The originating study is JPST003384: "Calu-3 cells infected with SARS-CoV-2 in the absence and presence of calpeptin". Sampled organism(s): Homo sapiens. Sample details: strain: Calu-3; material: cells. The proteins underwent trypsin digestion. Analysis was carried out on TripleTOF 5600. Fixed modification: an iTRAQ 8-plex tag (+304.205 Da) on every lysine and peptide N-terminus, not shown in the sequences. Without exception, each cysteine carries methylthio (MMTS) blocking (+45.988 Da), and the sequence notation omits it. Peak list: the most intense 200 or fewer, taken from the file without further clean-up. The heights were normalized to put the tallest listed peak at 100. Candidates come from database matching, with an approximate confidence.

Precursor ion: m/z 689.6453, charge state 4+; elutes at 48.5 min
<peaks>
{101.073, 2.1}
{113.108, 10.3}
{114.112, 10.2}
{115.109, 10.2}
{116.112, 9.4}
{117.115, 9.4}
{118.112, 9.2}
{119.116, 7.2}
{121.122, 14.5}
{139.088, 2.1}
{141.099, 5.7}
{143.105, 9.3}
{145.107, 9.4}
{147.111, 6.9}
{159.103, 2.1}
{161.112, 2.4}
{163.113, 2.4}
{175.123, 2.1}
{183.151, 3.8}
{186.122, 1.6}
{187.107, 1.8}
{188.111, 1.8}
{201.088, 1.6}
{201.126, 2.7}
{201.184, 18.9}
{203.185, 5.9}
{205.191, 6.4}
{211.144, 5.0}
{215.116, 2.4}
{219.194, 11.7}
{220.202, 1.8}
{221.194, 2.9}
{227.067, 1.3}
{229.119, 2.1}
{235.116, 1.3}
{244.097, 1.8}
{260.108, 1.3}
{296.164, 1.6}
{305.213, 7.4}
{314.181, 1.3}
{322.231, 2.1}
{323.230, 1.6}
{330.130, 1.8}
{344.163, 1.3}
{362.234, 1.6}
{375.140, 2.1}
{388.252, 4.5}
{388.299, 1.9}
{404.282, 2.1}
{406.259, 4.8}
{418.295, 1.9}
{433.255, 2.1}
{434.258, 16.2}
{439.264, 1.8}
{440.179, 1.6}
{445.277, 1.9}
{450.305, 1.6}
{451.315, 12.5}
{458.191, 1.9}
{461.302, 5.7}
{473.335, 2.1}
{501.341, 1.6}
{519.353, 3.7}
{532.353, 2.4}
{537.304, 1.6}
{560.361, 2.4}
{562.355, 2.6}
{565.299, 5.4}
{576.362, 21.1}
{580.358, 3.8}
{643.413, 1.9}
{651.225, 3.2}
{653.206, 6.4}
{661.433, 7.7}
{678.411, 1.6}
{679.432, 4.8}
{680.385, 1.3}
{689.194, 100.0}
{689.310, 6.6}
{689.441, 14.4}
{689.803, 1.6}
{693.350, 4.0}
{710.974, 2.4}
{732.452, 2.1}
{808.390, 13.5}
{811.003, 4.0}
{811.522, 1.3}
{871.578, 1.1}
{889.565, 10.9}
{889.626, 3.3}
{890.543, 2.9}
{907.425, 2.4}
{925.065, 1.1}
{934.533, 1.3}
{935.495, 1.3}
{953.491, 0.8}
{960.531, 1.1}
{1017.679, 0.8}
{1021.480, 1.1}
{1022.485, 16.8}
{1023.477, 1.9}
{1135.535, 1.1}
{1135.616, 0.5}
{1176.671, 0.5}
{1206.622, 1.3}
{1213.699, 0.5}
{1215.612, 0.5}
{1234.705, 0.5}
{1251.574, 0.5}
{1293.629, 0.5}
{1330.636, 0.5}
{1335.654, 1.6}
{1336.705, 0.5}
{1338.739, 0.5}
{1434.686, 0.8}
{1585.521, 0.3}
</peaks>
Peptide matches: {"EMQDVDLAEVKPLVEK": "99%"}
Molecular formula: C101[13C]21H207N28[15N]3O37S; Theoretical neutral mass: 2754.5605 Da; Mass error: -3.1 ppm; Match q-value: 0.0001; From protein: Protein NDRG1 (NDRG1, Q92597); Location: 4-19; Organism: Homo sapiens; Precursor neutral mass: 2754.552 Da; Residues the ladder does not order: P12-L13
Assigned peaks: 451.32 = y1 | 580.36 = y2 | 679.43 = y3 | 889.57 = y5 | 661.43 = y6 2+ | 710.97 = y7 2+ | 811.00 = y9 2+ | 925.07 = y11 2+ | 434.26 = b1 | 565.30 = b2 | 693.35 = b3 | 808.39 = b4 | 1022.49 = b6 | 1206.62 = b8 | 1335.65 = b9 | 1434.69 = b10 | 562.36 = y2-H2O | 388.25 = y4-NH3 2+ | 406.26 = a1 | 537.30 = a2 | 330.13 = internal DVD | 458.19 = internal QDVD | 732.45 = internal AEVK | 305.21 = intact tag | 113.11 = tag reporter | 114.11 = tag reporter | 115.11 = tag reporter | 116.11 = tag reporter | 117.12 = tag reporter | 118.11 = tag reporter | 119.12 = tag reporter | 121.12 = tag reporter